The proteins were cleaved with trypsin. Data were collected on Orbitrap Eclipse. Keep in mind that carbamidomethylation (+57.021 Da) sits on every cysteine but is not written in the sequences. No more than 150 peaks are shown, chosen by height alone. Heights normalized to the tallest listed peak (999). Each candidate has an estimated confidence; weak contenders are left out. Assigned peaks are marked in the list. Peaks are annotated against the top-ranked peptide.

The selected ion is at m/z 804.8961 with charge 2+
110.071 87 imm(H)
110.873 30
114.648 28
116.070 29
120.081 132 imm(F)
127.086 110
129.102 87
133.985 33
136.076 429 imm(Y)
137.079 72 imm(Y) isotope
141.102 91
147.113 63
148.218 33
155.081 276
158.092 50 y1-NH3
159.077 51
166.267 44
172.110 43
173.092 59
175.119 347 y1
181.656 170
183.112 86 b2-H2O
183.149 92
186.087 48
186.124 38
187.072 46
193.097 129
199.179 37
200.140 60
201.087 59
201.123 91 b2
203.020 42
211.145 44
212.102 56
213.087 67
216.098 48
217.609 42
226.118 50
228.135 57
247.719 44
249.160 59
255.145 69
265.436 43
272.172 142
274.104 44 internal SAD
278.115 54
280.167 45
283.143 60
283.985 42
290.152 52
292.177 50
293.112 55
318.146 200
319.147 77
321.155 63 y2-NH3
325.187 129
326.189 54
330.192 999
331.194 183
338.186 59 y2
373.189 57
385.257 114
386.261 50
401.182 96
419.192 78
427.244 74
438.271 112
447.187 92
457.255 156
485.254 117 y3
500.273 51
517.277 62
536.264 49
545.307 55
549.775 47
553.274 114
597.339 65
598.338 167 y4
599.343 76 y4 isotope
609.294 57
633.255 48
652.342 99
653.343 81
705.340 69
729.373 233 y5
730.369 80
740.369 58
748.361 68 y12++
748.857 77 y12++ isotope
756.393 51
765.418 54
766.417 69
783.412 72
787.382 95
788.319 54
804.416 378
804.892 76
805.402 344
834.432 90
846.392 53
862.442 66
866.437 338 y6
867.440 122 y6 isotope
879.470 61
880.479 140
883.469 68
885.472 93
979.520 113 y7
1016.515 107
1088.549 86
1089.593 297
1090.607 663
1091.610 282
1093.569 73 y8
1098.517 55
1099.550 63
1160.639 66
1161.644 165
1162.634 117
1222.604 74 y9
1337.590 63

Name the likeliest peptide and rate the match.
ISADENLHMIFYR
Conf.: very strong
Other contenders: none

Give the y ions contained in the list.
y1, y2, y3, y4, y5, y6, y7, y8, y9 and y12.

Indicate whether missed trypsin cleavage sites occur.
The peptide contains none.

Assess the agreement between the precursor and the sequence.
The calculated value is m/z 804.8956, and the resulting error is +0.6 ppm.

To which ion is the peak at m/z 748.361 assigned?
At m/z 748.361: y12++, corresponding to the last 12 residues (SADENLHMIFYR), charge 2+.